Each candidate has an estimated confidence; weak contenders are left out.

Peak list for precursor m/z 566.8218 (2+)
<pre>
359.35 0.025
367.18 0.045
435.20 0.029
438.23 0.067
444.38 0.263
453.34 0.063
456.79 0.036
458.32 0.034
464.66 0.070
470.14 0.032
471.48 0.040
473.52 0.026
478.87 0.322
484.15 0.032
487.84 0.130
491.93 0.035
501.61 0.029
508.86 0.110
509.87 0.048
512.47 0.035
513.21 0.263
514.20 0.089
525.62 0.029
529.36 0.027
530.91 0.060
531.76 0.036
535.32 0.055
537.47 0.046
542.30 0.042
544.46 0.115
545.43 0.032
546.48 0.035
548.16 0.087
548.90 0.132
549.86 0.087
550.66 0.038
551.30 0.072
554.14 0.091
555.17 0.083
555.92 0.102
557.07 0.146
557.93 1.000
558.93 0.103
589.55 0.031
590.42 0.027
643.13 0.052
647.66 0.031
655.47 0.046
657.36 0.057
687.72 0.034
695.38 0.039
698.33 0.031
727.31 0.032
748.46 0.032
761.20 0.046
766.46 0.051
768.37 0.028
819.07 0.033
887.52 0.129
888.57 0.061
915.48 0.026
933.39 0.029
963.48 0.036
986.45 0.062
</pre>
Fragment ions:
ion	m/z
y3	359.35
y8^2+	444.38
y4	458.32
y9-18^2+	478.87
y9^2+	487.84
y5	529.36
parent-18^2+	557.93
b7-18	657.36
y8	887.52
y8 13C	888.57
b10	986.45
Suggested sequence: TGSPFNAVVLK (99%)
Modifications: none
Formula: C52H85N13O15
Share of listed intensity explained: 41%
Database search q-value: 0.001
Residues whose order the peaks leave open: T1-G2, P4-N6, V9-L10

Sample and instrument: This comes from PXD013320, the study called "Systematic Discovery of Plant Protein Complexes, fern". This sample is of Ceratopteris richardii origin. Sample details: run type: fraction series; material: frond extract; extract: native extract, size exclusion chromatography. The proteins were cleaved with trypsin. The experiment used Orbitrap Fusion as its mass spectrometer. Fragment m/z values are accurate only to about 0.5.